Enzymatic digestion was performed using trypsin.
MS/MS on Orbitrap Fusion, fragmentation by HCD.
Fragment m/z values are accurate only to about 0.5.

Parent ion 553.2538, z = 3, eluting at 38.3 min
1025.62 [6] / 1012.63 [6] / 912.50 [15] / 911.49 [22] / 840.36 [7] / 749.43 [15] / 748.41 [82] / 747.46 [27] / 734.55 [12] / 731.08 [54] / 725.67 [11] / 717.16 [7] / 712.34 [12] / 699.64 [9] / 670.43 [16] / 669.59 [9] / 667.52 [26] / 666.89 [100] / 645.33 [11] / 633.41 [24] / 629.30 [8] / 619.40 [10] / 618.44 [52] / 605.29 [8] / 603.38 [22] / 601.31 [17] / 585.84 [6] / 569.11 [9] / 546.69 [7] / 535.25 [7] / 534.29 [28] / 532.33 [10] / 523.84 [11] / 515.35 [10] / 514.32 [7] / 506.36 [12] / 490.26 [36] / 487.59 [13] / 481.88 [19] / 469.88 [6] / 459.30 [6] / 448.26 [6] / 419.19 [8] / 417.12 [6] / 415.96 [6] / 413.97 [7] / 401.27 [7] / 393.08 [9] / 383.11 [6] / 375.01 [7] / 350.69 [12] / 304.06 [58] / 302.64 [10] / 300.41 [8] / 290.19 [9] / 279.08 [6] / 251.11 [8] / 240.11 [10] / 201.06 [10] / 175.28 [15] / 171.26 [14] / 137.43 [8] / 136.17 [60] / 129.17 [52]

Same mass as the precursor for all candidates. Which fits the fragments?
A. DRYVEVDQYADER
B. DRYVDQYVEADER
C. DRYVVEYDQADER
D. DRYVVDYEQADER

Best fit: D
The b and y ions that match come to 7 for A, 7 for B, 10 for C and 13 for D.

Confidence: very strong
Peaks accounted for: y1 175.28, y2 304.06, y3 419.19, y4 490.26, y5 618.44, y6 747.46, y8 1025.62, b4 534.29, b5 633.41, b6 748.41, b6(2+) 375.01, b7 911.49, y3-18 401.27, y5-17 601.31, y10-18(2+) 603.38, a4 506.36, Y immonium 136.17, b4 M+1 535.25, y5 M+1 619.40, b6 M+1 749.43, b7 M+1 912.50